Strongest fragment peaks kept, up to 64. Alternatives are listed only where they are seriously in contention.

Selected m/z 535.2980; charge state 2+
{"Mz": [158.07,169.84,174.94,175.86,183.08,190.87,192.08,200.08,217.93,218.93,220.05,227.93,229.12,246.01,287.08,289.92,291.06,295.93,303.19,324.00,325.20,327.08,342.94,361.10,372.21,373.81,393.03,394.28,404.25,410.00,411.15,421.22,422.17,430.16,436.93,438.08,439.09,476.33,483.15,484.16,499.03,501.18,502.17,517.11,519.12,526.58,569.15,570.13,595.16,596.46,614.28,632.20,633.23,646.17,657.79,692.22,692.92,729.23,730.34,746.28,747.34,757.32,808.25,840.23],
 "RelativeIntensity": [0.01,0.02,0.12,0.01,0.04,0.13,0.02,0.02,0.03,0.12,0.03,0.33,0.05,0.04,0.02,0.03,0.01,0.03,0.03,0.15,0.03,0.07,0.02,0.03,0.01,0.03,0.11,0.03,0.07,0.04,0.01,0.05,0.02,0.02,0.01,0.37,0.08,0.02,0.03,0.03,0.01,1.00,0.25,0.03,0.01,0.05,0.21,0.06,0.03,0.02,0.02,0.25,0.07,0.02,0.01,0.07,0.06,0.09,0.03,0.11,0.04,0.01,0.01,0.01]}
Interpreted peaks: 174.94 y1 +R; 303.19 y2 +K; 404.25 y3 +T; 501.18 y4 +P; 632.20 y5 +M; 746.28 y6 +N; 430.16 y7^2+ +L; 324.00 b3 +[Gln->pyro-Glu]-QVL; 438.08 b4 +N; 569.15 b5 +M; 483.15 y4-H2O; 484.16 y4-NH3; 729.23 y6-NH3; 183.08 a2; 439.09 b4 M+1; 502.17 y4 M+1; 570.13 b5 M+1; 633.23 y5 M+1; 730.34 y6-NH3 M+1; 747.34 y6 M+1
First choice: [Gln->pyro-Glu]-QVLNMPTKR
Conf.: very high
Mods: cyclisation to pyroglutamate on the N-terminus; Formula: C46H80N14O13S; Monoisotopic mass: 1068.5750 Da; Matched intensity: 64%; Source protein: 3-octaprenyl-4-hydroxybenzoate carboxy-lyase (ubiD, P58194); Protein positions: 116-124; Taxon: Escherichia coli; Precursor neutral mass: 1068.581 Da; Order taken from the database: Q1-V2

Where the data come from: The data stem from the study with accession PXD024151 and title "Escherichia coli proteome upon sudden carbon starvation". The sample derives from Escherichia coli. The sample: material: cells. The proteins had been digested by trypsin. Run on LTQ Orbitrap Elite, fragmented with CID. Fragment masses are of low resolution, good to about 0.5 m/z.